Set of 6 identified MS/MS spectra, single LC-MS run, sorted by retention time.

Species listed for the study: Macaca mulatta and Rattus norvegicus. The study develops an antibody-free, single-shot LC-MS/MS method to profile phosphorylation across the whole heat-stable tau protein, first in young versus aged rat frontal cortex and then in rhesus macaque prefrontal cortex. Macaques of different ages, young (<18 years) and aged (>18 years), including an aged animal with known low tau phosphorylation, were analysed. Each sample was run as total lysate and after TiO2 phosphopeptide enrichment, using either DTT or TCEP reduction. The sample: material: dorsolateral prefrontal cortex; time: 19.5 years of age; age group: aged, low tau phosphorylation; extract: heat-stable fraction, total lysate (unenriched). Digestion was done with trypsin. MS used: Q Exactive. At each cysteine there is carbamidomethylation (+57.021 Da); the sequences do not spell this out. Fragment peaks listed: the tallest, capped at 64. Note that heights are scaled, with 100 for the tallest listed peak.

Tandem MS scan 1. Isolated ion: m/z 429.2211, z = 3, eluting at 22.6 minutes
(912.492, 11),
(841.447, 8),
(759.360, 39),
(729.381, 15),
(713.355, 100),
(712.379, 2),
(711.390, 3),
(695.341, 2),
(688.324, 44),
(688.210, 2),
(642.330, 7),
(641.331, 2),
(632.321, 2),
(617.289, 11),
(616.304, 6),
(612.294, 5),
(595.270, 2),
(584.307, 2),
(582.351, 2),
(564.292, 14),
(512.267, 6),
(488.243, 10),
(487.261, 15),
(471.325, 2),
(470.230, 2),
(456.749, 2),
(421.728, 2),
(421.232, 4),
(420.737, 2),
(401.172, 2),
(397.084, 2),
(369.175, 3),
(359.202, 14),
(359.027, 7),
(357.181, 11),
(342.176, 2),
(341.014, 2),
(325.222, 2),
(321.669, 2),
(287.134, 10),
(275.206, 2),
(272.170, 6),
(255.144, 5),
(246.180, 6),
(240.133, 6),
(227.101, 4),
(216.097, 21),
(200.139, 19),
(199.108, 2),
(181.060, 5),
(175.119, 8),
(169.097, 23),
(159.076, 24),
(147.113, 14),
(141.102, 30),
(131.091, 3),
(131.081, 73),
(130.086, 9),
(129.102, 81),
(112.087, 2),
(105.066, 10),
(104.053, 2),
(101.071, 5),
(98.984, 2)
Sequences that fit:
1. SASQAKPESQPR	90%
2. SASQAKPEQSPR	10%
Molecular formula: C52H88N18O20; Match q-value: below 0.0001; Organism: Macaca mulatta; Measured neutral mass: 1284.641 Da
Ions assigned (top candidate):
(912.492, 11) <y8>,
(841.447, 8) <y7>,
(759.360, 39) <unknown>,
(729.381, 15) <unknown>,
(713.355, 100) <y6>,
(712.379, 2) <unknown>,
(711.390, 3) <unknown>,
(695.341, 2) <y6-H2O>,
(688.324, 44) <unknown>,
(688.210, 2) <unknown>,
(642.330, 7) <unknown>,
(641.331, 2) <unknown>,
(632.321, 2) <unknown>,
(617.289, 11) <unknown>,
(616.304, 6) <y5>,
(612.294, 5) <unknown>,
(595.270, 2) <unknown>,
(584.307, 2) <unknown>,
(582.351, 2) <unknown>,
(564.292, 14) <y10^2>,
(512.267, 6) <y9-NH3^2>,
(488.243, 10) <unknown>,
(487.261, 15) <y4>,
(471.325, 2) <unknown>,
(470.230, 2) <y4-NH3>,
(456.749, 2) <y8^2>,
(421.728, 2) <unknown>,
(421.232, 4) <y7^2>,
(420.737, 2) <unknown>,
(401.172, 2) <unknown>,
(397.084, 2) <unknown>,
(369.175, 3) <unknown>,
(359.202, 14) <unknown>,
(359.027, 7) <unknown>,
(357.181, 11) <y6^2>,
(342.176, 2) <unknown>,
(341.014, 2) <unknown>,
(325.222, 2) <unknown>,
(321.669, 2) <unknown>,
(287.134, 10) <int. ASQ>,
(275.206, 2) <unknown>,
(272.170, 6) <y2>,
(255.144, 5) <y2-NH3>,
(246.180, 6) <unknown>,
(240.133, 6) <unknown>,
(227.101, 4) <int. PE>,
(216.097, 21) <int. SQ>,
(200.139, 19) <int. AK>,
(199.108, 2) <int. PE-CO>,
(181.060, 5) <unknown>,
(175.119, 8) <y1>,
(169.097, 23) <unknown>,
(159.076, 24) <b2>,
(147.113, 14) <unknown>,
(141.102, 30) <unknown>,
(131.091, 3) <unknown>,
(131.081, 73) <a2>,
(130.086, 9) <unknown>,
(129.102, 81) <unknown>,
(112.087, 2) <immonium R-NH3>,
(105.066, 10) <unknown>,
(104.053, 2) <unknown>,
(101.071, 5) <immonium Q>,
(98.984, 2) <unknown>

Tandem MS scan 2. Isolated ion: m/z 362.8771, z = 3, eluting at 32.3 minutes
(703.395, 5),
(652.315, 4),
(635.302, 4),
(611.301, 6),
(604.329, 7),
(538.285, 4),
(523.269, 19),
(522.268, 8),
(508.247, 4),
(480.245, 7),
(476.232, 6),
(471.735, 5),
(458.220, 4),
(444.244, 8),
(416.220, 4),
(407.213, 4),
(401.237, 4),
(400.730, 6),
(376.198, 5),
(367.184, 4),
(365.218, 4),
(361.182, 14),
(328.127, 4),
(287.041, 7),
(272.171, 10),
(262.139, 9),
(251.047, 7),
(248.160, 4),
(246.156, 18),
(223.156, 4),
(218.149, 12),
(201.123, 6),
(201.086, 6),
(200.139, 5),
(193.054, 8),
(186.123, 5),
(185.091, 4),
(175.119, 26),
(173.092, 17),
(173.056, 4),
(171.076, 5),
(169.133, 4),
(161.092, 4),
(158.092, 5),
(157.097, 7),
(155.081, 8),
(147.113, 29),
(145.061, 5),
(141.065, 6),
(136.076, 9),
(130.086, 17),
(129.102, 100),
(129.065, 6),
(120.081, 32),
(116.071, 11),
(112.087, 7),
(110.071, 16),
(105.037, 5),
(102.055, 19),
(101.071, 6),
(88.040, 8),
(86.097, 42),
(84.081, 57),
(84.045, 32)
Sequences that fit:
1. AKSPVKEEAK	90%
Molecular formula: C47H83N13O16; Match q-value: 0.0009; Measured neutral mass: 1085.609 Da
Ions assigned:
(703.395, 5) <y6>,
(652.315, 4) <unknown>,
(635.302, 4) <unknown>,
(611.301, 6) <unknown>,
(604.329, 7) <y5>,
(538.285, 4) <unknown>,
(523.269, 19) <unknown>,
(522.268, 8) <unknown>,
(508.247, 4) <unknown>,
(480.245, 7) <unknown>,
(476.232, 6) <y4>,
(471.735, 5) <unknown>,
(458.220, 4) <y4-H2O>,
(444.244, 8) <y8^2>,
(416.220, 4) <unknown>,
(407.213, 4) <unknown>,
(401.237, 4) <unknown>,
(400.730, 6) <y7^2>,
(376.198, 5) <unknown>,
(367.184, 4) <unknown>,
(365.218, 4) <unknown>,
(361.182, 14) <unknown>,
(328.127, 4) <unknown>,
(287.041, 7) <unknown>,
(272.171, 10) <unknown>,
(262.139, 9) <unknown>,
(251.047, 7) <unknown>,
(248.160, 4) <unknown>,
(246.156, 18) <unknown>,
(223.156, 4) <unknown>,
(218.149, 12) <y2>,
(201.123, 6) <y2-NH3>,
(201.086, 6) <unknown>,
(200.139, 5) <b2>,
(193.054, 8) <unknown>,
(186.123, 5) <unknown>,
(185.091, 4) <unknown>,
(175.119, 26) <unknown>,
(173.092, 17) <unknown>,
(173.056, 4) <unknown>,
(171.076, 5) <unknown>,
(169.133, 4) <unknown>,
(161.092, 4) <unknown>,
(158.092, 5) <unknown>,
(157.097, 7) <unknown>,
(155.081, 8) <unknown>,
(147.113, 29) <y1>,
(145.061, 5) <unknown>,
(141.065, 6) <unknown>,
(136.076, 9) <unknown>,
(130.086, 17) <y1-NH3>,
(129.102, 100) <y1-H2O>,
(129.065, 6) <unknown>,
(120.081, 32) <unknown>,
(116.071, 11) <unknown>,
(112.087, 7) <unknown>,
(110.071, 16) <unknown>,
(105.037, 5) <unknown>,
(102.055, 19) <immonium E>,
(101.071, 6) <unknown>,
(88.040, 8) <unknown>,
(86.097, 42) <unknown>,
(84.081, 57) <immonium K-NH3>,
(84.045, 32) <immonium E-H2O>

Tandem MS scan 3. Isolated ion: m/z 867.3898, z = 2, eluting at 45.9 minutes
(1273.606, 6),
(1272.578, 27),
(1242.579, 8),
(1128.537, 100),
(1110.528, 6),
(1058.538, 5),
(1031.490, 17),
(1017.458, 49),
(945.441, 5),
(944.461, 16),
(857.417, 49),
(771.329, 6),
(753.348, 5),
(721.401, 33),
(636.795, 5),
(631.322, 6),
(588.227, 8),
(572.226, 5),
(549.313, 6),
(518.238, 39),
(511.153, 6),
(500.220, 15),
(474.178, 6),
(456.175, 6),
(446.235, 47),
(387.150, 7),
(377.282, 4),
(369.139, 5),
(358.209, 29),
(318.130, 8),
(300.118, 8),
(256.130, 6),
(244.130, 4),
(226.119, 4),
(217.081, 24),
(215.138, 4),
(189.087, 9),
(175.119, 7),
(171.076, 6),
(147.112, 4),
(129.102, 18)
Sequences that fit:
1. SETSSNPSSPEICPNK	99%
Molecular formula: C69H112N20O30S; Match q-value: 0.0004; Measured neutral mass: 1732.765 Da
Ions assigned:
(1273.606, 6) <unknown>,
(1272.578, 27) <unknown>,
(1242.579, 8) <y11>,
(1128.537, 100) <y10>,
(1110.528, 6) <y10-H2O>,
(1058.538, 5) <unknown>,
(1031.490, 17) <y9>,
(1017.458, 49) <unknown>,
(945.441, 5) <unknown>,
(944.461, 16) <y8>,
(857.417, 49) <y7>,
(771.329, 6) <unknown>,
(753.348, 5) <unknown>,
(721.401, 33) <unknown>,
(636.795, 5) <unknown>,
(631.322, 6) <y5>,
(588.227, 8) <b6-H2O>,
(572.226, 5) <unknown>,
(549.313, 6) <unknown>,
(518.238, 39) <y4>,
(511.153, 6) <unknown>,
(500.220, 15) <int. PEIC>,
(474.178, 6) <b5-H2O>,
(456.175, 6) <unknown>,
(446.235, 47) <unknown>,
(387.150, 7) <b4-H2O>,
(377.282, 4) <unknown>,
(369.139, 5) <unknown>,
(358.209, 29) <y3>,
(318.130, 8) <b3>,
(300.118, 8) <b3-H2O>,
(256.130, 6) <unknown>,
(244.130, 4) <y2-NH3>,
(226.119, 4) <unknown>,
(217.081, 24) <b2>,
(215.138, 4) <unknown>,
(189.087, 9) <a2>,
(175.119, 7) <unknown>,
(171.076, 6) <unknown>,
(147.112, 4) <y1>,
(129.102, 18) <y1-H2O>

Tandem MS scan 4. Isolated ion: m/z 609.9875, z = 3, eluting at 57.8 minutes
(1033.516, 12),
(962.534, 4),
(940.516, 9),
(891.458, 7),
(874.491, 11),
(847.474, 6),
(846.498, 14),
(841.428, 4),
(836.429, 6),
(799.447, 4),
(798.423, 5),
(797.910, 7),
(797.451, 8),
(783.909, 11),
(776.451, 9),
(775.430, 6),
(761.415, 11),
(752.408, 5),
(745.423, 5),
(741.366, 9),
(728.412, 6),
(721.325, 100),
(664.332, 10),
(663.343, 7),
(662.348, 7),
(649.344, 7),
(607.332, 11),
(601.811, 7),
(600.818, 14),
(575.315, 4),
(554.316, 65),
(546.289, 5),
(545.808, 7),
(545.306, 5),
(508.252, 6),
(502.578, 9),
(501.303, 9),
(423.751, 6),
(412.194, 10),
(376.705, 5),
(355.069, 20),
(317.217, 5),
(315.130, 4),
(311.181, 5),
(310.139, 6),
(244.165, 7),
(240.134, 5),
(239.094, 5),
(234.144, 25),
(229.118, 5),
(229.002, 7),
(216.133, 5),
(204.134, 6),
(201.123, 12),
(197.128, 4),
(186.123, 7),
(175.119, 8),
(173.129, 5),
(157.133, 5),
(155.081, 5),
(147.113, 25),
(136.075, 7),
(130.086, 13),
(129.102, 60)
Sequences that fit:
1. (pyro)-QSGRPPDPGRPAQPGLSK	90%
Molecular formula: C78H126N26O25; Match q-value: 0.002; Measured neutral mass: 1826.941 Da
Ions assigned:
(1033.516, 12) <unknown>,
(962.534, 4) <unknown>,
(940.516, 9) <unknown>,
(891.458, 7) <unknown>,
(874.491, 11) <unknown>,
(847.474, 6) <unknown>,
(846.498, 14) <unknown>,
(841.428, 4) <b17^2>,
(836.429, 6) <unknown>,
(799.447, 4) <unknown>,
(798.423, 5) <unknown>,
(797.910, 7) <b16^2>,
(797.451, 8) <y8>,
(783.909, 11) <unknown>,
(776.451, 9) <unknown>,
(775.430, 6) <unknown>,
(761.415, 11) <unknown>,
(752.408, 5) <unknown>,
(745.423, 5) <unknown>,
(741.366, 9) <b15^2>,
(728.412, 6) <unknown>,
(721.325, 100) <b7>,
(664.332, 10) <b13^2>,
(663.343, 7) <unknown>,
(662.348, 7) <unknown>,
(649.344, 7) <unknown>,
(607.332, 11) <int. PGRPAQ>,
(601.811, 7) <unknown>,
(600.818, 14) <unknown>,
(575.315, 4) <unknown>,
(554.316, 65) <y11^2>,
(546.289, 5) <unknown>,
(545.808, 7) <y11-NH3^2>,
(545.306, 5) <y11-H2O^2>,
(508.252, 6) <unknown>,
(502.578, 9) <unknown>,
(501.303, 9) <y5>,
(423.751, 6) <unknown>,
(412.194, 10) <b4>,
(376.705, 5) <unknown>,
(355.069, 20) <unknown>,
(317.217, 5) <unknown>,
(315.130, 4) <unknown>,
(311.181, 5) <int. GRP>,
(310.139, 6) <int. PPD>,
(244.165, 7) <unknown>,
(240.134, 5) <unknown>,
(239.094, 5) <unknown>,
(234.144, 25) <y2>,
(229.118, 5) <unknown>,
(229.002, 7) <unknown>,
(216.133, 5) <y2-H2O>,
(204.134, 6) <unknown>,
(201.123, 12) <int. LS>,
(197.128, 4) <unknown>,
(186.123, 7) <unknown>,
(175.119, 8) <unknown>,
(173.129, 5) <int. LS-CO>,
(157.133, 5) <unknown>,
(155.081, 5) <int. PG>,
(147.113, 25) <y1>,
(136.075, 7) <unknown>,
(130.086, 13) <y1-NH3>,
(129.102, 60) <y1-H2O>

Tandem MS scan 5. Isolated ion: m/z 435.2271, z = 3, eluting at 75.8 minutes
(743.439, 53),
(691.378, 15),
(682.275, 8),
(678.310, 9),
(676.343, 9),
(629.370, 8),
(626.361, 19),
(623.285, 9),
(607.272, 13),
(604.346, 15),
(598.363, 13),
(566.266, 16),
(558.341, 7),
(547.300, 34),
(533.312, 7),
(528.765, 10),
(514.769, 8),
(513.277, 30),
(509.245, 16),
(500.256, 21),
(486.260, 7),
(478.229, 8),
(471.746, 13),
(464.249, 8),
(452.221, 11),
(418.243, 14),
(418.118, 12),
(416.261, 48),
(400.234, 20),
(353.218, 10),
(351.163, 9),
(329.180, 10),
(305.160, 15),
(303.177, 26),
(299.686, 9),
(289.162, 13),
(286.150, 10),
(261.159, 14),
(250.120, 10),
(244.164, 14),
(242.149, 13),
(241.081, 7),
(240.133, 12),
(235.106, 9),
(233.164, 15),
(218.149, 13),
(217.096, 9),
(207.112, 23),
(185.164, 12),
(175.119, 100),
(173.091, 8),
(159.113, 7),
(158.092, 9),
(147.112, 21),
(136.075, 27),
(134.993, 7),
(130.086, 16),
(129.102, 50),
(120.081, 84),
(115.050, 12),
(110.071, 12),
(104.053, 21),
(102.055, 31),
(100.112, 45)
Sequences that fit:
1. LRENLAEMEAK	90%
Molecular formula: C54H94N16O19S; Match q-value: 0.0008; Measured neutral mass: 1302.659 Da
Ions assigned:
(743.439, 53) <unknown>,
(691.378, 15) <unknown>,
(682.275, 8) <unknown>,
(678.310, 9) <y6>,
(676.343, 9) <unknown>,
(629.370, 8) <unknown>,
(626.361, 19) <b5>,
(623.285, 9) <unknown>,
(607.272, 13) <y5>,
(604.346, 15) <unknown>,
(598.363, 13) <a5>,
(566.266, 16) <unknown>,
(558.341, 7) <unknown>,
(547.300, 34) <unknown>,
(533.312, 7) <unknown>,
(528.765, 10) <unknown>,
(514.769, 8) <unknown>,
(513.277, 30) <b4>,
(509.245, 16) <unknown>,
(500.256, 21) <unknown>,
(486.260, 7) <unknown>,
(478.229, 8) <y4>,
(471.746, 13) <unknown>,
(464.249, 8) <unknown>,
(452.221, 11) <unknown>,
(418.243, 14) <unknown>,
(418.118, 12) <unknown>,
(416.261, 48) <unknown>,
(400.234, 20) <unknown>,
(353.218, 10) <unknown>,
(351.163, 9) <unknown>,
(329.180, 10) <y3-H2O>,
(305.160, 15) <unknown>,
(303.177, 26) <unknown>,
(299.686, 9) <unknown>,
(289.162, 13) <unknown>,
(286.150, 10) <unknown>,
(261.159, 14) <unknown>,
(250.120, 10) <unknown>,
(244.164, 14) <unknown>,
(242.149, 13) <unknown>,
(241.081, 7) <unknown>,
(240.133, 12) <unknown>,
(235.106, 9) <unknown>,
(233.164, 15) <unknown>,
(218.149, 13) <y2>,
(217.096, 9) <unknown>,
(207.112, 23) <unknown>,
(185.164, 12) <unknown>,
(175.119, 100) <unknown>,
(173.091, 8) <unknown>,
(159.113, 7) <unknown>,
(158.092, 9) <unknown>,
(147.112, 21) <y1>,
(136.075, 27) <unknown>,
(134.993, 7) <unknown>,
(130.086, 16) <y1-NH3>,
(129.102, 50) <y1-H2O>,
(120.081, 84) <unknown>,
(115.050, 12) <unknown>,
(110.071, 12) <unknown>,
(104.053, 21) <immonium M>,
(102.055, 31) <immonium E>,
(100.112, 45) <unknown>

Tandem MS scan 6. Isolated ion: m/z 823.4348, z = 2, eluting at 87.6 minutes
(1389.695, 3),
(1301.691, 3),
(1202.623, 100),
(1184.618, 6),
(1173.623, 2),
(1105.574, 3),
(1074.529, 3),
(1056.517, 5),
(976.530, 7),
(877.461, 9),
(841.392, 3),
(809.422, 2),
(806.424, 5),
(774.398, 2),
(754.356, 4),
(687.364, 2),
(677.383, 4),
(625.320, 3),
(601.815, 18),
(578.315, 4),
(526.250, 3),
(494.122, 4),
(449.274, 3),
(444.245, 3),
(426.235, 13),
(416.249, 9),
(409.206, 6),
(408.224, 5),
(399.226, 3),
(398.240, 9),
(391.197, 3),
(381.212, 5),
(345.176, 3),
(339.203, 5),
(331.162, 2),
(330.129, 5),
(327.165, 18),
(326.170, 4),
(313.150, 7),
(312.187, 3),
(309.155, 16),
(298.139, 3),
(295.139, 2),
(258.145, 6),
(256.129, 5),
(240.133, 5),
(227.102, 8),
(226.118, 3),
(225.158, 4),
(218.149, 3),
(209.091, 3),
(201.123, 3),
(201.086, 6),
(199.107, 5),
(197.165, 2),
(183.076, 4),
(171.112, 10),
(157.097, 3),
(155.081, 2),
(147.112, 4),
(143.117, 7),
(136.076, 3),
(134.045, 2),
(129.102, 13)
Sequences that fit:
1. GLSSVPEVAEVESSKK	99%
Molecular formula: C70H120N18O27; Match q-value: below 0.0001; Measured neutral mass: 1644.855 Da
Ions assigned:
(1389.695, 3) <unknown>,
(1301.691, 3) <y12>,
(1202.623, 100) <y11>,
(1184.618, 6) <y11-H2O>,
(1173.623, 2) <unknown>,
(1105.574, 3) <y10>,
(1074.529, 3) <unknown>,
(1056.517, 5) <unknown>,
(976.530, 7) <y9>,
(877.461, 9) <y8>,
(841.392, 3) <unknown>,
(809.422, 2) <unknown>,
(806.424, 5) <y7>,
(774.398, 2) <unknown>,
(754.356, 4) <unknown>,
(687.364, 2) <unknown>,
(677.383, 4) <y6>,
(625.320, 3) <int. PEVAEV>,
(601.815, 18) <y11^2>,
(578.315, 4) <y5>,
(526.250, 3) <int. PEVAE>,
(494.122, 4) <unknown>,
(449.274, 3) <y4>,
(444.245, 3) <b5>,
(426.235, 13) <b5-H2O>,
(416.249, 9) <a5>,
(409.206, 6) <unknown>,
(408.224, 5) <unknown>,
(399.226, 3) <int. VAEV>,
(398.240, 9) <unknown>,
(391.197, 3) <unknown>,
(381.212, 5) <unknown>,
(345.176, 3) <b4>,
(339.203, 5) <unknown>,
(331.162, 2) <unknown>,
(330.129, 5) <unknown>,
(327.165, 18) <b4-H2O>,
(326.170, 4) <int. VPE>,
(313.150, 7) <unknown>,
(312.187, 3) <unknown>,
(309.155, 16) <unknown>,
(298.139, 3) <unknown>,
(295.139, 2) <unknown>,
(258.145, 6) <b3>,
(256.129, 5) <unknown>,
(240.133, 5) <b3-H2O>,
(227.102, 8) <int. PE>,
(226.118, 3) <unknown>,
(225.158, 4) <unknown>,
(218.149, 3) <unknown>,
(209.091, 3) <int. PE-H2O>,
(201.123, 3) <int. LS>,
(201.086, 6) <int. AE>,
(199.107, 5) <int. PE-CO>,
(197.165, 2) <unknown>,
(183.076, 4) <int. AE-H2O>,
(171.112, 10) <b2>,
(157.097, 3) <unknown>,
(155.081, 2) <unknown>,
(147.112, 4) <y1>,
(143.117, 7) <a2>,
(136.076, 3) <unknown>,
(134.045, 2) <unknown>,
(129.102, 13) <y1-H2O>